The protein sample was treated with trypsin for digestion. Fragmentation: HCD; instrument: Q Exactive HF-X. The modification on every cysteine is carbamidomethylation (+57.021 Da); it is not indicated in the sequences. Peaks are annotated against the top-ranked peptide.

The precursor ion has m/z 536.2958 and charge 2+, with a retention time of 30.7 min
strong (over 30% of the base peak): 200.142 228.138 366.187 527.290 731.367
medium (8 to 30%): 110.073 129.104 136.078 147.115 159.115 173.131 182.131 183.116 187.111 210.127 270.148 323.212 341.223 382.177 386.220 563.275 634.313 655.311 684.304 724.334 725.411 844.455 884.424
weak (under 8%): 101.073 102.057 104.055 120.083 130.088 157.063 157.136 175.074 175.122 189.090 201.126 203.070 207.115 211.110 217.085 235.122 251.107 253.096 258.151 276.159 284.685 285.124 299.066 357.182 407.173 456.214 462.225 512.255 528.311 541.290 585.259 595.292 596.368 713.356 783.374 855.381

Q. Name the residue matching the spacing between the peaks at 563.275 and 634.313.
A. The gap is 71.038, which matches alanine (A), residue mass 71.037.

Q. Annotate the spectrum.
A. 147.12: y1 | 276.16: y2 | 462.23: y4 | 563.28: y5 | 634.31: y6 | 731.37: y7 | 366.19: y7++ | 844.46: y8 | 228.14: b2 | 341.22: b3 | 129.10: y1-H2O | 130.09: y1-NH3 | 258.15: y2-H2O | 713.36: y7-H2O | 357.18: y7-H2O++ | 210.13: b2-H2O | 211.11: b2-NH3 | 323.21: b3-H2O | 101.07: a1 | 200.14: a2 | 527.29: parent-H2O++ | 270.15: internal PAT | 456.21: internal PATGE | 585.26: internal PATGEE | 102.06: Imm-E

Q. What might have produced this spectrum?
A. QVIPATGEEK (99%)

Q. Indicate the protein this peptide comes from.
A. Uncharacterized protein (CKN69_11225, A0A2R8A1H3, Carnobacterium divergens), residues 50 to 59.

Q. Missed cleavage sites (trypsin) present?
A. No.

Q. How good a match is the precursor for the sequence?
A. The error is +15.2 ppm relative to the theoretical m/z of 536.2877.

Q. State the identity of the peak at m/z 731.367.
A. The peak at m/z 731.367 comes from y7, that is, the last 7 residues (PATGEEK), charge 1+.